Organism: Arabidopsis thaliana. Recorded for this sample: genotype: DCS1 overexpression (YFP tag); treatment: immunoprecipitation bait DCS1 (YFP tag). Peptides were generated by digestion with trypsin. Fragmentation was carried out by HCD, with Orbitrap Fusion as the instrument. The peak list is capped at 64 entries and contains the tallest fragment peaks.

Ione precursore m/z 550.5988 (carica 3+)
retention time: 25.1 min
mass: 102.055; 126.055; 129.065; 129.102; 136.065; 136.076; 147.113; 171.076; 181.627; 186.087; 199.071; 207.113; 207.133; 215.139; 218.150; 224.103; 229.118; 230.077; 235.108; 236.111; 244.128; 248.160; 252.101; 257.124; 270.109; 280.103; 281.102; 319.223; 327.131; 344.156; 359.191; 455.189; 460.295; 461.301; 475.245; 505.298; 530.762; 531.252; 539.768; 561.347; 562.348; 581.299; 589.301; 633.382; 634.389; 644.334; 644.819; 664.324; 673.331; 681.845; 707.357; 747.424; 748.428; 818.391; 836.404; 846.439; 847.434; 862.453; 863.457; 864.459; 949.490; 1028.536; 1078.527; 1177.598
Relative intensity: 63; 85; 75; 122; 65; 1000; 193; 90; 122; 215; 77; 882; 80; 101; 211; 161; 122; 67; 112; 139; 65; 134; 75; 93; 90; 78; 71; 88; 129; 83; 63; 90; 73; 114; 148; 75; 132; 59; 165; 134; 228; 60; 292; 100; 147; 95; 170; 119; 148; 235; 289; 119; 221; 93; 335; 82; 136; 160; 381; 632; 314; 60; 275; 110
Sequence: ESAGQVELESDKETK
Estimated probability: 0.99
PTMs: none; Calculated monoisotopic mass: 1648.7792 Da; Error: -2.8 ppm; Explained intensity: 38%; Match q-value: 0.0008; Observed mass: 1648.775 Da; Order not fixed by the main ion series: E1-A3, G4-Q5, S10-D11, K12-E13
Annotated peaks: 147.113 y1+, 248.160 y2+, 505.298 y4+, 707.357 y6+, 836.404 y7+, 949.490 y8+, 475.245 y8++, 1078.527 y9+, 539.768 y9++, 1177.598 y10+, 589.301 y10++, 681.845 y12++, 129.102 y1-H2O+, 359.191 y3-H2O+, 818.391 y7-H2O+, 530.762 y9-H2O++, 531.252 y9-NH3++, 644.334 y11-H2O++, 644.819 y11-NH3++, 673.331 y12-NH3++, 199.071 b2-H2O+, 270.109 b3-H2O+, 327.131 b4-H2O+, 455.189 b5-H2O+, 102.055 a1+, 257.124 AGQ internal, 344.156 SAGQ internal